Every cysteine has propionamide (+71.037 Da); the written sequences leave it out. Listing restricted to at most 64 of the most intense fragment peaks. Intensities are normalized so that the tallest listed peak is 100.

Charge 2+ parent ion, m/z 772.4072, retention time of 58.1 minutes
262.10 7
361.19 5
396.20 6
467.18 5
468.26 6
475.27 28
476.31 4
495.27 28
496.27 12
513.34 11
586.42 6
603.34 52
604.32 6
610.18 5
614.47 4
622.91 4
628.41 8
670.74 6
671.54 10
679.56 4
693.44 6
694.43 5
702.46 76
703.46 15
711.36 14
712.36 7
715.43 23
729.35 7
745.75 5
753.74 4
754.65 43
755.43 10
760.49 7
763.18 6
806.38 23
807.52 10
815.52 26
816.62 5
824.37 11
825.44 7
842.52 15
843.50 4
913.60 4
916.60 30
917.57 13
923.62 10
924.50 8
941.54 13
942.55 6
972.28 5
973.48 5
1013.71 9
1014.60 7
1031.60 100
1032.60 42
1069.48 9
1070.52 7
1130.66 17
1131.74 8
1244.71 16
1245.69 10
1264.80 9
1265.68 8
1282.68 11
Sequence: EGINVDTIVQNVSR
Confidence: very strong, 99%
PTMs: none
Mass error: -0.2 ppm
Intensity explained: 71%
Backbone bonds with an ion: 11 of 13
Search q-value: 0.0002
Measured neutral mass: 1542.800 Da
Peak assignments: y2 at 262.10, y3 at 361.19, b4-H2O at 396.20, y4 at 475.27, y4 isotope at 476.31, b5-H2O at 495.27, b5 at 513.34, y5-NH3 at 586.42, y5 at 603.34, y5 isotope at 604.32, y11^2+ at 622.91, b6 at 628.41, y12^2+ at 679.56, y6 at 702.46, y6 isotope at 703.46, b7-H2O at 711.36, b7 at 729.35, y7 at 815.52, y7 isotope at 816.62, b8-H2O at 824.37, b8 at 842.52, b8 isotope at 843.50, a9 at 913.60, y8 at 916.60, y8 isotope at 917.57, b9-H2O at 923.62, b9 at 941.54, b9 isotope at 942.55, y9 at 1031.60, y9 isotope at 1032.60, b10 at 1069.48, b10 isotope at 1070.52, y10 at 1130.66, y10 isotope at 1131.74, y11 at 1244.71, y11 isotope at 1245.69, b12 at 1282.68

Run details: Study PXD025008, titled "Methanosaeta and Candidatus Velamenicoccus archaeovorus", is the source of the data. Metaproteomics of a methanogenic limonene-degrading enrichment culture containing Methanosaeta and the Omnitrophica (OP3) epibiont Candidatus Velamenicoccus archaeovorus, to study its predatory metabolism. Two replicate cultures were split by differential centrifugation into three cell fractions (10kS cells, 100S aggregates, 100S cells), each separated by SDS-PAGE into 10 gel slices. Recorded for this sample: run type: fraction series; organism: Methanosaeta and Candidatus Velamenicoccus archaeovorus (enrichment culture); material: cells; medium: methanogenic medium with limonene as carbon source; extract: 10 000 S pellet (10kS cells); fraction: gel slice 02. The digestion used trypsin. Run on LTQ Orbitrap Velos, fragmented with CID. Fragment masses are of low resolution, good to about 0.5 m/z.